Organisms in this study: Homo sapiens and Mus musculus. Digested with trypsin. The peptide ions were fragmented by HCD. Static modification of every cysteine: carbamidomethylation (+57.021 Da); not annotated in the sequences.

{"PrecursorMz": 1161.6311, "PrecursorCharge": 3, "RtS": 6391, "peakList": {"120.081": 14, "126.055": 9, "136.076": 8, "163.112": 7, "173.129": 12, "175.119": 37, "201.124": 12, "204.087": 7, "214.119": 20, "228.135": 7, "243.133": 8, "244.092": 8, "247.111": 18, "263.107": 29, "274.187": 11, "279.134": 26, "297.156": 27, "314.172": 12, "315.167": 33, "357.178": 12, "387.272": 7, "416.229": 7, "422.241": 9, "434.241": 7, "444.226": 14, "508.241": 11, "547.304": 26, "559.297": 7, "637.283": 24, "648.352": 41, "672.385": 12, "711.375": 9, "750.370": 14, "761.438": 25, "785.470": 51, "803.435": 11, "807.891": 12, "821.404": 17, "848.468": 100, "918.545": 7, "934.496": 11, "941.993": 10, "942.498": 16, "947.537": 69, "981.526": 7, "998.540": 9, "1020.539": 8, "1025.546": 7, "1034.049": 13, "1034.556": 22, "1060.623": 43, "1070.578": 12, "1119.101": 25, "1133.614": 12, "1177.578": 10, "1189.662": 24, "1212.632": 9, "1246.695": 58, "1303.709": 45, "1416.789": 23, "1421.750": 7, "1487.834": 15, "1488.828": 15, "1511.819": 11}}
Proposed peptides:
#1 VNTFPPQVHLLPPPSEELALNELVSLTCLVR (confidence 50%)
#2 VNTFPPQVHLIPPPSEELALNELVSLTCLVR (confidence 50%)
Ions assigned (best match): y7 at 848.468, y8 at 947.537, b11 at 1246.695, y11 at 1303.709, y9 at 1060.623, y5 at 648.352, y1 at 175.119, b3 at 315.167, b3-H2O at 297.156, y4 at 547.304, y20^2 at 1119.101, y6 at 761.438, y10 at 1189.662, PPPSEE internal at 637.283, y12 at 1416.789, b19^2 isotope at 1034.556, b2 at 214.119, b17^2 isotope at 942.498, y13 isotope at 1488.828, y13 at 1487.834, b4-H2O at 444.226, imm. F at 120.081, b19^2 at 1034.049, b12^2 at 672.385, y19^2 at 1070.578, SL internal at 201.124, LNE internal at 357.178, SL-CO internal at 173.129, ELA internal at 314.172, b10 at 1133.614, PPPSE internal at 508.241, y2 at 274.187, b17^2 at 941.993, b18^2 at 998.540, PPQV internal at 422.241, EL internal at 243.133, NE internal at 244.092, b9 at 1020.539, PPQVH internal at 559.297, b19-NH3^2 at 1025.546, y7-NH3^2 at 416.229, QV internal at 228.135, y3 at 387.272